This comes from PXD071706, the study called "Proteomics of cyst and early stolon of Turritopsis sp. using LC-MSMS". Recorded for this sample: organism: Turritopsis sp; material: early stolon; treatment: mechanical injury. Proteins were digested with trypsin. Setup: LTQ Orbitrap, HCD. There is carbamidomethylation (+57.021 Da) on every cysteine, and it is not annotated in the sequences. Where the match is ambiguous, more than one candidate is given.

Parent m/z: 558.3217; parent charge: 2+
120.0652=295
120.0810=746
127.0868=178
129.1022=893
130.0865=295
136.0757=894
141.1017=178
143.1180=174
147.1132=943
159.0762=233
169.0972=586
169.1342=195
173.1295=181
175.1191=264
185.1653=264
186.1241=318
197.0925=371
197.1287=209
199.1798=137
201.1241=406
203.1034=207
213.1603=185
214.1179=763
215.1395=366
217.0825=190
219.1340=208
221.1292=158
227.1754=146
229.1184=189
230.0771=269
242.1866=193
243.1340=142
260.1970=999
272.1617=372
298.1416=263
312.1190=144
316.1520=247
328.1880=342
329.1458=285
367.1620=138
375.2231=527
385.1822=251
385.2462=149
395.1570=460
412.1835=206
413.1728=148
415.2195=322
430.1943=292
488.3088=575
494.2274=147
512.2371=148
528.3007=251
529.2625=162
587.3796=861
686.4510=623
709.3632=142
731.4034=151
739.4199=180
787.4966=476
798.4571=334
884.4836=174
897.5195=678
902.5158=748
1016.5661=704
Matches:
* VNDTVIVDIK, 98%
Modified residues: none | Chemical formula: C49H86N12O17 | Calculated mass: 1114.6234 Da | Precursor mass error: +4.9 ppm | Bond coverage: 8 of 9 | Order not fixed by the main ion series: I6-V7
Explained peaks: 129.1022: y_1-H2O, 130.0865: y_1-NH3, 147.1132: y_1, 173.1295: internal TV-CO, 185.1653: internal VI-CO, 186.1241: a_2, 197.0925: b_2-NH3, 201.1241: internal TV, 213.1603: internal VI, 214.1179: b_2, 217.0825: internal DT, 229.1184: internal DI, 230.0771: internal ND, 242.1866: y_2-H2O, 260.1970: y_2, 298.1416: internal DTV-H2O, 312.1190: b_3-NH3, 316.1520: internal DTV, 328.1880: internal IVD, 329.1458: b_3, 375.2231: y_3, 385.2462: y_7-H2O++, 412.1835: b_4-H2O, 413.1728: b_4-NH3, 430.1943: b_4, 512.2371: b_5-NH3, 529.2625: b_5, 587.3796: y_5, 686.4510: y_6, 787.4966: y_7, 902.5158: y_8, 1016.5661: y_9